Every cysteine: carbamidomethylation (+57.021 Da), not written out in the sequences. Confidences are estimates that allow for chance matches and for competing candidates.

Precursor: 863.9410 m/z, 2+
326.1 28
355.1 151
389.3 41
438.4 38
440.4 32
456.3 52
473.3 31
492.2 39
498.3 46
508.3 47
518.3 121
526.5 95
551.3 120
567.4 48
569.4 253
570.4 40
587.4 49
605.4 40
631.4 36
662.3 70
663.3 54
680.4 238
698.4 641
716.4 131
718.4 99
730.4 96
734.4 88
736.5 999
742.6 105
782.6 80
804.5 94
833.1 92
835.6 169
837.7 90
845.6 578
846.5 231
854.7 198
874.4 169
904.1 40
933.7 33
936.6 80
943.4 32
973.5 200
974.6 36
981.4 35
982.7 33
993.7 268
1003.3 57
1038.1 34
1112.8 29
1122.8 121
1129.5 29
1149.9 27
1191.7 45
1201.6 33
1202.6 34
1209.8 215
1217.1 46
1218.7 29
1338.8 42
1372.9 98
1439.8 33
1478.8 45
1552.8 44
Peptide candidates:
* (+26)-AEQYSEGTVPLHTLR, probability 85%
Modified residues: an acetaldehyde adduct on the N-terminus; Bonds covered: 11 of 14; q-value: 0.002; Protein: Small ribosomal subunit protein uS3 (rpsC, A6QJ86); Location: 164-178; Species: Staphylococcus aureus
Assignments: 736.5 is y6; 993.7 is y9; 1209.8 is y11; 973.5 is b9-H2O; 835.6 is y7; 355.1 is b3; 716.4 is b6-H2O; 1122.8 is y10; 518.3 is b4; 1372.9 is y12; 526.5 is y4; 734.4 is b6; 936.6 is y8; 587.4 is b5-H2O; 1191.7 is y11-H2O; 1552.8 is b14; 1338.8 is b12; 389.3 is y3; 1439.8 is b13; 1201.6 is b11

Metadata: Taxonomy: Staphylococcus aureus subsp. aureus str. Newman. Sample details: strain: Newman; material: cells; medium: chemically defined medium without methionine; treatment: methionine addition after methionine deprivation; dose: 10 mM methionine. The enzyme used for digestion was trypsin. Low-resolution MS/MS; allow 0.5 m/z on fragment masses.